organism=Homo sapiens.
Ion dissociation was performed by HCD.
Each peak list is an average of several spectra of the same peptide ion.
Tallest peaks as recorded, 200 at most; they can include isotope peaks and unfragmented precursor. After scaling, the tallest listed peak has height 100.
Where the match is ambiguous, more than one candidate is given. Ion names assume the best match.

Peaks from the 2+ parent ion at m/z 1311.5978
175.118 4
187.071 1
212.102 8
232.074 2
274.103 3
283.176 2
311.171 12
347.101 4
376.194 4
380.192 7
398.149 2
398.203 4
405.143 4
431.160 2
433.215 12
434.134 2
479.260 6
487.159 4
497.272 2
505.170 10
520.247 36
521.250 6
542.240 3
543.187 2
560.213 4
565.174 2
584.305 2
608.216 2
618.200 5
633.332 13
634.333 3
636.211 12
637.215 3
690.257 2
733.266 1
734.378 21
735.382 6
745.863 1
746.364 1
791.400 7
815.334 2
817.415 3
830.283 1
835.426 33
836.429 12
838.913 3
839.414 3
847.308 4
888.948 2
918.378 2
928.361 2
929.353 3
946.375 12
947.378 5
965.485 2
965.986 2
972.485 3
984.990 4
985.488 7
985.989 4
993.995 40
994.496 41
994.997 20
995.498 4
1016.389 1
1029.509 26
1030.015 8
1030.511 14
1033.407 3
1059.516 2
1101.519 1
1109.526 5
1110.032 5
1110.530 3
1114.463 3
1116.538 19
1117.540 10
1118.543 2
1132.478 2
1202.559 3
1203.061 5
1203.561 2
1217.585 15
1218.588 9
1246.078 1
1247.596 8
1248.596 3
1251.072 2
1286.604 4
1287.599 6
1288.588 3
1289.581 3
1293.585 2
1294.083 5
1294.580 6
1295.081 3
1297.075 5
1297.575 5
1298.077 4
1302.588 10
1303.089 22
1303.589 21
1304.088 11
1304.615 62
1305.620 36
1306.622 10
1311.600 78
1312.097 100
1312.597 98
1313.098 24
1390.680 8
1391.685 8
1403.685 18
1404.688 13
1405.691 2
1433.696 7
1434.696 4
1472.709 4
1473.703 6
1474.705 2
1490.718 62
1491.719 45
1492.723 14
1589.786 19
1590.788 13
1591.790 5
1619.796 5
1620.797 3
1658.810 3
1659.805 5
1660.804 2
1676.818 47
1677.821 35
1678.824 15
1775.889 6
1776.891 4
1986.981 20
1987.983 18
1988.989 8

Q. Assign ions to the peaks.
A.
| m/z | ion |
|---|---|
| 376.194 | y4 |
| 433.215 | y5 +G |
| 791.400 | y9 |
| 1029.509 | y11 +HT |
| 1116.538 | y12 +S |
| 1217.585 | y13 +T |
| 1304.615 | y14 +S |
| 1403.685 | y15 +V |
| 1490.718 | y16 +S |
| 745.863 | y16++ |
| 1589.786 | y17 +V |
| 1676.818 | y18 +S |
| 838.913 | y18++ |
| 1775.889 | y19 +V |
| 1986.981 | y21 +PN |
| 993.995 | y21++ |
| 1109.526 | y23++ +C[+57.0215]A |
| 1202.559 | y25++ +GE |
| 1246.078 | y26++ +S |
| 405.143 | b4 |
| 565.174 | b5 +C[+57.0215] |
| 636.211 | b6 +A |
| 733.266 | b7 +P |
| 847.308 | b8 +N |
| 946.375 | b9 +V |
| 1033.407 | b10 +S |
| 1132.478 | b11 +V |
| 1286.604 | y14-H2O |
| 1287.599 | y14-NH3 |
| 1472.709 | y16-H2O |
| 1473.703 | y16-NH3 |
| 1658.810 | y18-H2O |
| 1659.805 | y18-NH3 |
| 984.990 | y21-H2O++ |
| 985.488 | y21-NH3++ |
| 618.200 | b6-H2O |
| 830.283 | b8-NH3 |
| 928.361 | b9-H2O |
| 929.353 | b9-NH3 |
| 1016.389 | b10-NH3 |
| 1114.463 | b11-H2O |
| 608.216 | a6 |
| 918.378 | a9 |
| 1302.588 | p-H2O++ |
| 1303.089 | p-NH3++ |
| 1311.600 | p++ |
| 187.071 | internal-GE |
| 212.102 | internal-PN |
| 232.074 | internal-C[+57.0215]A |
| 274.103 | internal-SGE |
| 311.171 | internal-PNV |
| 347.101 | internal-GEC[+57.0215] |
| 398.203 | internal-PNVS |
| 434.134 | internal-SGEC[+57.0215] |
| 497.272 | internal-PNVSV |
| 584.305 | internal-PNVSVS |
| 637.215 | b6 isotope |
| 746.364 | y16++ isotope |
| 839.414 | y18++ isotope |
| 947.378 | b9 isotope |
| 985.989 | y21-NH3++ isotope |
| 994.496 | y21++ isotope |
| 994.997 | y21++ 2nd isotope |
| 995.498 | y21++ 3rd isotope |
| 1030.511 | y11 isotope |
| 1110.032 | y23++ isotope |
| 1110.530 | y23++ 2nd isotope |
| 1117.540 | y12 isotope |
| 1118.543 | y12 2nd isotope |
| 1203.061 | y25++ isotope |
| 1203.561 | y25++ 2nd isotope |
| 1218.588 | y13 isotope |
| 1288.588 | y14-NH3 isotope |
| 1289.581 | y14-NH3 2nd isotope |
| 1303.589 | p-NH3++ isotope |
| 1304.088 | p-NH3++ 2nd isotope |
| 1305.620 | y14 isotope |
| 1306.622 | y14 2nd isotope |
| 1312.097 | p++ isotope |
| 1312.597 | p++ 2nd isotope |
| 1313.098 | p++ 3rd isotope |
| 1404.688 | y15 isotope |
| 1405.691 | y15 2nd isotope |
| 1474.705 | y16-NH3 isotope |
| 1491.719 | y16 isotope |
| 1492.723 | y16 2nd isotope |
| 1590.788 | y17 isotope |
| 1591.790 | y17 2nd isotope |
| 1660.804 | y18-NH3 isotope |
| 1677.821 | y18 isotope |
| 1678.824 | y18 2nd isotope |
| 1776.891 | y19 isotope |
| 1987.983 | y21 isotope |
| 1988.989 | y21 2nd isotope |

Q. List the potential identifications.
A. MSGEC[+57.0215]APNVSVSVSTSHTTISGGGSRG (high)